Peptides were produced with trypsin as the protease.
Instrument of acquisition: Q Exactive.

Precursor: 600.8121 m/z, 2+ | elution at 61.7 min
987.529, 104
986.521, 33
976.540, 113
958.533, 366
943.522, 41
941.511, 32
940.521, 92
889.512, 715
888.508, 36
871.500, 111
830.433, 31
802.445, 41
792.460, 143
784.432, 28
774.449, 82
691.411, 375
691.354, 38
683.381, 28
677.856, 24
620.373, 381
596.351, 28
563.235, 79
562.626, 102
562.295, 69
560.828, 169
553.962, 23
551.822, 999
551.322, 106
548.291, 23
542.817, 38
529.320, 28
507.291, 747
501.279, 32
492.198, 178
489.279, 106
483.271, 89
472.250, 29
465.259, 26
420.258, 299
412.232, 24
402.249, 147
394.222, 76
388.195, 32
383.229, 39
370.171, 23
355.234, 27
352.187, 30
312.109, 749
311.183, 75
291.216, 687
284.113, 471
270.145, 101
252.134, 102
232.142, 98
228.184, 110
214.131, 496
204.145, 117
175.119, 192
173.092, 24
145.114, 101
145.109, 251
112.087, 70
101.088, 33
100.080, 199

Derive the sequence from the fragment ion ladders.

With m/z 600.8121 and charge 2+, the precursor has a neutral mass of 1199.610 Da.

In the y series, reading runs from the C-terminus and begins at water plus a proton (19.018):
y1 291.216: +272.198 = K(+144.10)
y2 420.258: +129.042 = E
y3 507.291: +87.033 = S
y4 620.373: +113.082 = L/I
y5 691.411: +71.038 = A
y6 792.460: +101.049 = T
y7 889.512: +97.052 = P
End of the y ladder to MH+: 311.10 = S(+79.97) with the terminal +144.10

The matched sequence, [+144.1021]-S[+79.9663]PTALSEK[+144.1021], has a theoretical mass of 1199.604 Da. These steps cannot tell L from I.

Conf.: 99%
Peak labels:
145.109 cleaved tag
173.092 int TA
252.134 int PTA-H2O
270.145 int PTA
284.113 a1
291.216 y1
311.183 b2-H3PO4
312.109 b1
383.229 int PTAL
402.249 y2-H2O
412.232 b3-H3PO4
420.258 y2
483.271 b4-H3PO4
489.279 y3-H2O
492.198 b3-H2O
507.291 y3
551.822 parent-H3PO4 2+
563.235 b4-H2O
596.351 b5-H3PO4
620.373 y4
683.381 b6-H3PO4
691.411 y5
774.449 y6-H2O
792.460 y6
871.500 y7-H2O
889.512 y7